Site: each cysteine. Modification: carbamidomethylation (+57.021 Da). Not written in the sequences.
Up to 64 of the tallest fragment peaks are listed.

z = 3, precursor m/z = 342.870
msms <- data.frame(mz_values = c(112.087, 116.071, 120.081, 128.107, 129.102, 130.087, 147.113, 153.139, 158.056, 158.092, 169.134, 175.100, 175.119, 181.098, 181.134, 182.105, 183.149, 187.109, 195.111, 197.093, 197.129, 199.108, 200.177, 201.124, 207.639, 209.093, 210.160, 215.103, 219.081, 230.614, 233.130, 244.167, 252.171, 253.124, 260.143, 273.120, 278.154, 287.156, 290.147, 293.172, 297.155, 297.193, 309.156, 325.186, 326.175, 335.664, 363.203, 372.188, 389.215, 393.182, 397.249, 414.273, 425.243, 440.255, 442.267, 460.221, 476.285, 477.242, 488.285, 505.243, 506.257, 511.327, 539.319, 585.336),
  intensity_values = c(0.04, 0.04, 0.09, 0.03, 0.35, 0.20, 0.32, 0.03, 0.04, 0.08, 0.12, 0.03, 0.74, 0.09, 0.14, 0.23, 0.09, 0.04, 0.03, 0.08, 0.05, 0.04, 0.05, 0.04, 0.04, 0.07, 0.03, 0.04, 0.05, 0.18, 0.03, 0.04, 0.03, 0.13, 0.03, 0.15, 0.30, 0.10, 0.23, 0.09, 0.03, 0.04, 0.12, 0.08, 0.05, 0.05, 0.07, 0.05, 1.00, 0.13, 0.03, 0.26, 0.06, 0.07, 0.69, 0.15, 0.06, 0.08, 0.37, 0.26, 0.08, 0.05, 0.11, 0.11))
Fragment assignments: 175.119 is y1 | 290.147 is y2 | 389.215 is y3 | 195.111 is y3++ | 488.285 is y4 | 585.336 is y5 | 293.172 is y5++ | 442.267 is b4 | 539.319 is b5 | 158.092 is y1-NH3 | 273.120 is y2-NH3 | 372.188 is y3-NH3 | 210.160 is b2-H2O | 325.186 is b3-H2O | 326.175 is b3-NH3 | 425.243 is b4-NH3 | 200.177 is a2 | 414.273 is a4 | 511.327 is a5 | 169.134 is internal-VP-CO | 187.109 is internal-VD-CO | 197.129 is internal-VP | 215.103 is internal-VD | 112.087 is immonium R-NH3
Shortlist: {"KVDVPVVDR": "99%"}
Modifications: none
Elemental formula: C45H79N13O14
Calculated mass: 1025.5869 Da
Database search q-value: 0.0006
Organism: Bombyx mori
Residues whose order the peaks leave open: K1-V4

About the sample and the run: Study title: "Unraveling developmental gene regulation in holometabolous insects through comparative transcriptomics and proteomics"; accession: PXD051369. Sample: Bombyx mori. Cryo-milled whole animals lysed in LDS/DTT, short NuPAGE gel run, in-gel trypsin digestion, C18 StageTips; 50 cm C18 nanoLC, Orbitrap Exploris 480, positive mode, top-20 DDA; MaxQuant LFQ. Recorded for this sample: material: whole animal; time: pupa, day 3 post-pupation; stage: pupa. Enzymatic digestion was performed using trypsin. The instrument was Orbitrap Exploris 480, and the fragmentation method was HCD.